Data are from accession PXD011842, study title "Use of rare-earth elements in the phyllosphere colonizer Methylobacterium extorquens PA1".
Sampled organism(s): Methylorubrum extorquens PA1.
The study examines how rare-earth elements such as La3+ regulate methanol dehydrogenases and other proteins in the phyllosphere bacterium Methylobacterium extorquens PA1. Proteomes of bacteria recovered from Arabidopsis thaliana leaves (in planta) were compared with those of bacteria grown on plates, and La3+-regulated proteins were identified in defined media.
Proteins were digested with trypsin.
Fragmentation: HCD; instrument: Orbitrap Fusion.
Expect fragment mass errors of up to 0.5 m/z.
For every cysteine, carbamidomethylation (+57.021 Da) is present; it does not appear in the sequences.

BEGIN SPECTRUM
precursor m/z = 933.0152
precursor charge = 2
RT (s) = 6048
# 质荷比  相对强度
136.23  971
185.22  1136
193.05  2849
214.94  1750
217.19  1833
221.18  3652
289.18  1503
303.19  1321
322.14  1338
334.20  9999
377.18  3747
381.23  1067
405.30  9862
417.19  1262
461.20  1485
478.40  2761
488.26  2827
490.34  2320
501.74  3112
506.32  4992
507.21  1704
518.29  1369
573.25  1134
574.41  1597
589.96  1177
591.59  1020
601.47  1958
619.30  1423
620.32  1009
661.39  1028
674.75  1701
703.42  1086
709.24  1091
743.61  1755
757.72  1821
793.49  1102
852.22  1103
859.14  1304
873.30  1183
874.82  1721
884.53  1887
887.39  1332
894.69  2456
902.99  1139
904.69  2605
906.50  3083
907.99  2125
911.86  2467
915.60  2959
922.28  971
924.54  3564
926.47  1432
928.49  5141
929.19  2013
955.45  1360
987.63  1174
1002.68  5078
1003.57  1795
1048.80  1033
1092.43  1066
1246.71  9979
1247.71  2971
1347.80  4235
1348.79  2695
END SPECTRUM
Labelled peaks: 136.23: immonium Y | 221.18: b2 | 334.20: b3 | 405.30: b4 | 490.34: a5 | 501.74: y10^2+ | 518.29: b5 | 601.47: b6-H2O | 619.30: b6 | 904.69: y17^2+ | 1002.68: y10 | 1003.57: y10 13C | 1246.71: y12 | 1247.71: y12 13C | 1347.80: y13 | 1348.79: y13 13C
Candidate: GYLAITPFPAGAEFGILK
How sure: 0.90
Also possible: nothing close
Formula: C91H137N19O23 | Calculated monoisotopic mass: 1864.0135 Da | Error: +1.3 ppm | Matched intensity: 42% | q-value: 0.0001 | Protein's organism: Methylorubrum extorquens